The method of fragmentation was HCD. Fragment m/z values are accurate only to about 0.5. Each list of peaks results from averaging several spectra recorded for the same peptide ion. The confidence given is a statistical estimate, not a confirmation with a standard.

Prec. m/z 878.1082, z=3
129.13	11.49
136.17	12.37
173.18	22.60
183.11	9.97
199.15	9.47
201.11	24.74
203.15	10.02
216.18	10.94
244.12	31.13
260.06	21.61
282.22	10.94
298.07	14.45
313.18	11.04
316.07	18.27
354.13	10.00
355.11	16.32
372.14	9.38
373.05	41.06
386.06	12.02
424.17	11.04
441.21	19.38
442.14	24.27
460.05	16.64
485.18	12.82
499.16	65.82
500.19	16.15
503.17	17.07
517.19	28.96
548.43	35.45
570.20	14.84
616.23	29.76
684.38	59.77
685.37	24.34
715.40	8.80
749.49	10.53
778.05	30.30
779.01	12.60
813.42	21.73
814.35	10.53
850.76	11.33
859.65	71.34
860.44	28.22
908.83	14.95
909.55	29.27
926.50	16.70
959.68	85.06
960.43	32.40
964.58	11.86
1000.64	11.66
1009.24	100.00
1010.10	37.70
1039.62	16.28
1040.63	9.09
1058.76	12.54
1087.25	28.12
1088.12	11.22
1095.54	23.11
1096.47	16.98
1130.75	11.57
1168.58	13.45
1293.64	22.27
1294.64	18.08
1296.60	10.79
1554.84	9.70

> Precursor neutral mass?
Neutral mass: 2631.303 Da; formula: (m/z − 1.00728) × 3.

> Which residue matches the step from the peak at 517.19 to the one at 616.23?
Spacing 99.04 -> valine (V), residue mass 99.07.

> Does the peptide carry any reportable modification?
Yes, record acetylation on the N-terminus.

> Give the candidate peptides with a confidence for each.
(+42.01)-ASDGSGVVTVYGSNGAELLEPSKQPK (confidence 0.99)

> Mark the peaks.
y1-H2O = 129.13; immonium Y = 136.17; b2-H2O = 183.11; b2 = 201.11; y2 = 244.12; b3-H2O = 298.07; b3 = 316.07; y3-H2O = 354.13; b4-H2O = 355.11; y3 = 372.14; b4 = 373.05; b5-H2O = 442.14; b5 = 460.05; b6-H2O = 499.16; b6-H2O isotope = 500.19; b6 = 517.19; b7 = 616.23; y6 = 684.38; y6 isotope = 685.37; b8 = 715.40; y14^2 = 749.49; y15^2 = 778.05; y7 = 813.42; y7 isotope = 814.35; y16^2 = 859.65; y17^2 = 908.83; y8 = 926.50; y18^2 = 959.68; y19^2 = 1009.24; y9 = 1039.62; y9 isotope = 1040.63; y20^2 = 1058.76; y21^2 = 1087.25; y22^2 = 1130.75; y10 = 1168.58; y12 = 1296.60; y15 = 1554.84

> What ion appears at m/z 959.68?
The signal at m/z 959.68 is annotated y18^2: the last 18 residues (TVYGSNGAELLEPSKQPK), charge 2+.

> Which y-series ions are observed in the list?
y2, y3, y6, y7, y8, y9, y10, y12, y14, y15, y16, y17, y18, y19, y20, y21 and y22.